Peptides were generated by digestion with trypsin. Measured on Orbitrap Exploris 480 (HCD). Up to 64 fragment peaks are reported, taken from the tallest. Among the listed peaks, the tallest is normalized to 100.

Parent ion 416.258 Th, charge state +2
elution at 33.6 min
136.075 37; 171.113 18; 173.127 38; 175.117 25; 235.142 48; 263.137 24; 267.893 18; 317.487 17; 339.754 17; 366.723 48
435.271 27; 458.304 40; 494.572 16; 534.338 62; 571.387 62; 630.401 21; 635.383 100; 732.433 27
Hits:
#1 VPTVFLR [secure, 98%]
Mods: none
Calculated mass: 830.5014 Da
Matched intensity: 45%
Cleavages seen: 5 of 6
Observed mass: 830.501 Da
Residues the ladder does not order: F5-L6
Assignments:
136.075 37 <?>; 171.113 18 <?>; 173.127 38 <?>; 175.117 25 <y1>; 235.142 48 <?>; 263.137 24 <?>; 267.893 18 <?>; 317.487 17 <?>; 339.754 17 <?>; 366.723 48 <y6(2+)>
435.271 27 <y3>; 458.304 40 <?>; 494.572 16 <?>; 534.338 62 <y4>; 571.387 62 <?>; 630.401 21 <?>; 635.383 100 <y5>; 732.433 27 <y6>